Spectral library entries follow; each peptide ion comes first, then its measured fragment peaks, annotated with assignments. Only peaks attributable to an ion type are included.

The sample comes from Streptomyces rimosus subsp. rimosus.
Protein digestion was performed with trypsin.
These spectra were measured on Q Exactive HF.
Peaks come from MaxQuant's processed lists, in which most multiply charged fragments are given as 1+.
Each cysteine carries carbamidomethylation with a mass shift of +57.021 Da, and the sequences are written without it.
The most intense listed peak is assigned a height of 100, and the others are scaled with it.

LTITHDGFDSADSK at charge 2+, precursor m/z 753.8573
110.072, 22 = immonium H
129.103, 28 = y_1-H2O
130.087, 10 = y_1-NH3
147.113, 20 = y_1
187.145, 29 = a_2
197.129, 14 = b_2-H2O
215.140, 39 = b_2
216.135, 12 = y_2-H2O
234.146, 76 = y_2
239.115, 16 = int. TH
253.094, 10 = int. HD
310.213, 17 = b_3-H2O
349.173, 17 = y_3
354.142, 9 = int. THD
411.262, 7 = b_4-H2O
507.243, 27 = y_5
538.338, 6 = a_5
566.331, 6 = b_5
622.270, 10 = y_6
681.356, 16 = b_6
826.359, 39 = y_8
885.447, 6 = b_8
941.387, 59 = y_9
1000.477, 14 = b_9
1060.429, 7 = y_10-H2O
1078.447, 100 = y_10
1161.481, 18 = y_11-H2O
1179.496, 82 = y_11
1273.572, 30 = b_12
1292.582, 27 = y_12
1393.627, 22 = y_13
Certainty: firm